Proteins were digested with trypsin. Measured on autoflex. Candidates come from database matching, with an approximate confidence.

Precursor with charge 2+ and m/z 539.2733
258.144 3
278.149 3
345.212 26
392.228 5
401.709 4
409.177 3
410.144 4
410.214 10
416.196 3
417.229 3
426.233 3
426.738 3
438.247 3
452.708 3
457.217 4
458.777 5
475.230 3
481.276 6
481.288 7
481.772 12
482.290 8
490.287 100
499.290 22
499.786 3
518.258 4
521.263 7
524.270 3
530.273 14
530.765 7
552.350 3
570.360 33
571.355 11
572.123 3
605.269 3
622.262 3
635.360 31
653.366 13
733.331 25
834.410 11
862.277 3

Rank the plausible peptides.
RSPS[+79.9663]PKPTK
Match confidence: strong, 95%
Alternative assignments: nothing close

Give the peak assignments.
- y3, 345.212
- y5, 570.360
- y7, 834.410
- b6, 733.331
- y5-18, 552.350
- y8-17(2+), 452.708
- b4-98, 410.214
- b6-98, 635.360
- b8-98(2+), 417.229
- b8-18(2+), 457.217
- precursor-98(2+), 490.287
- precursor-18(2+), 530.273
- precursor-17(2+), 530.765

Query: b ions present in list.
b6.